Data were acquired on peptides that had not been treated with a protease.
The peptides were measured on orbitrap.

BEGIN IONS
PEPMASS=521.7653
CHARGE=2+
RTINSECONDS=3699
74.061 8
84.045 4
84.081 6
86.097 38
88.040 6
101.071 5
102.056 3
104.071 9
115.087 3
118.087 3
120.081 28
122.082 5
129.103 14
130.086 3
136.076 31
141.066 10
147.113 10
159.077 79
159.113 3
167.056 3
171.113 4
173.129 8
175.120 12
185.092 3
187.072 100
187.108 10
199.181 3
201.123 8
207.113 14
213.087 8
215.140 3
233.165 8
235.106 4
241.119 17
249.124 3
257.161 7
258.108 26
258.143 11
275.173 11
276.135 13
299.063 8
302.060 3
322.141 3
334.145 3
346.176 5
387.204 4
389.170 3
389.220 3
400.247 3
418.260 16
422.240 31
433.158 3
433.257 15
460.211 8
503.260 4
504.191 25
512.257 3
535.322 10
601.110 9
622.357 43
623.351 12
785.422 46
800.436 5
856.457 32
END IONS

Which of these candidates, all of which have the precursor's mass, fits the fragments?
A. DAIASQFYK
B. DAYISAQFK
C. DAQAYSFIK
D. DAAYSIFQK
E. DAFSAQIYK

D
Ion types: b and y; matched: 3 for A, 4 for B, 3 for C, 9 for D and 5 for E.

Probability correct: 99%
Annotation:
84.05,imm. Q-NH3
84.08,imm. K-NH3
86.10,imm. L/I
88.04,a1
101.07,imm. Q
120.08,imm. F
129.10,y1-H2O
130.09,y1-NH3
136.08,imm. Y
147.11,y1
159.08,a2
173.13,int(SI-CO)
187.07,b2
201.12,int(SI)
207.11,int(AY-CO)
235.11,int(AY)
257.16,y2-H2O
258.11,b3
258.14,y2-NH3
275.17,y2
276.14,int(FQ)
322.14,int(AYS)
389.22,int(IFQ)
422.24,y3
535.32,y4
622.36,y5
785.42,y6
856.46,y7